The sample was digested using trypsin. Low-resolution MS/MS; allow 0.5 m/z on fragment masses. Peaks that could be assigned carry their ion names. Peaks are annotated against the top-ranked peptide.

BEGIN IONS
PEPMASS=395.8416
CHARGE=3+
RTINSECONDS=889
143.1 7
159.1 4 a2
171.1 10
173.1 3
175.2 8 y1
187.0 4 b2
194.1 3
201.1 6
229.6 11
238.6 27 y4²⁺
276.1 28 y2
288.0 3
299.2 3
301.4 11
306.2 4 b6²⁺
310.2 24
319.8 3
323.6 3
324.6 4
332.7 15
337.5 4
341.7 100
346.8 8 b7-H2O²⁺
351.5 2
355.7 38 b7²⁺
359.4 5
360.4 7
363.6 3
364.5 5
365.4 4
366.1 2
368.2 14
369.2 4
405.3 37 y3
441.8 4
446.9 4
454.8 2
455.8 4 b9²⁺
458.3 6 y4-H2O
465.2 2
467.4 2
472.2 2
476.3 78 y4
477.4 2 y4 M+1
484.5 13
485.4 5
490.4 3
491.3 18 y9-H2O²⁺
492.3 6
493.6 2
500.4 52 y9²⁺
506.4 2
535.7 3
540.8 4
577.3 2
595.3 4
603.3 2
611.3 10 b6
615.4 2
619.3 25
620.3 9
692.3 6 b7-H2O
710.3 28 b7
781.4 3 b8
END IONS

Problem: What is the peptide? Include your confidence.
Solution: DADHDGVAETR (confidence 0.99)

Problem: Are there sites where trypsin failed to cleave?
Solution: It has none.

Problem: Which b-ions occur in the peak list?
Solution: b2, b6, b7, b8 and b9.

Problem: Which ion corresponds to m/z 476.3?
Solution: It is y4 at m/z 476.3: the last 4 residues (AETR), charge 1+.

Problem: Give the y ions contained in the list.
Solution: y1, y2, y3, y4 and y9.